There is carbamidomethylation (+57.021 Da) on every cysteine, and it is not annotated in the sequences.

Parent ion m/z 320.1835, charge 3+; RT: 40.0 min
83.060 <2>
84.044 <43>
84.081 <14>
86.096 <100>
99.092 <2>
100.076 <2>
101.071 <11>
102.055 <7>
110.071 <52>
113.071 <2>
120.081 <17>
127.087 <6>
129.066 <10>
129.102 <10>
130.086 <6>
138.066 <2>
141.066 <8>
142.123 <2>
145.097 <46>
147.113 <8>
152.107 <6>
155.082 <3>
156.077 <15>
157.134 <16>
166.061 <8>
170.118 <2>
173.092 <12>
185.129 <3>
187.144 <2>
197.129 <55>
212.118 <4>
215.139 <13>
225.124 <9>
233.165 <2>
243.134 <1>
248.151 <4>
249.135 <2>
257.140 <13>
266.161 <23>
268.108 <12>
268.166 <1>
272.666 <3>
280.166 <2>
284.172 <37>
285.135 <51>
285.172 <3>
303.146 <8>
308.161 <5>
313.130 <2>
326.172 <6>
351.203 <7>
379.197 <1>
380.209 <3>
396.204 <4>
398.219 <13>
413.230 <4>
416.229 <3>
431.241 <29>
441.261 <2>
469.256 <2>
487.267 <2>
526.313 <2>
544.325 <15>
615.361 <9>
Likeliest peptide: ELTAIFHK
Match probability: 0.99
Not ruled out: none found
Modifications: none
Calculated monoisotopic mass: 957.5284 Da
Explained intensity: 74%
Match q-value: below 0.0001
Protein: non-specific serine/threonine protein kinase (CDPK1, A0A125YH30)
Annotated peaks: 84.044 immonium E-H2O, 84.081 immonium K-NH3, 86.096 immonium L/I, 102.055 a1, 110.071 immonium H, 120.081 immonium F, 129.102 y1-H2O, 130.086 y1-NH3, 145.097 int TA-CO, 147.113 y1, 155.082 int TA-H2O, 157.134 int AI-CO, 173.092 int TA, 185.129 int AI, 215.139 a2, 225.124 b2-H2O, 243.134 b2, 257.140 int FH-CO, 266.161 y2-H2O, 272.666 y4^2, 284.172 y2, 285.135 int FH, 326.172 b3-H2O, 398.219 int IFH, 413.230 y3-H2O, 431.241 y3, 469.256 int AIFH, 526.313 y4-H2O, 544.325 y4, 615.361 y5

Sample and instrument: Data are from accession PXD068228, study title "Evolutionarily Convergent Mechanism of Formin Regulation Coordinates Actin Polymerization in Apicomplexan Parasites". The biological source of the sample is Toxoplasma gondii ME49. Sample details: strain: ME49; extract: in-gel tryptic digest. Proteolysis was carried out with trypsin. For these measurements the instrument was Orbitrap Eclipse.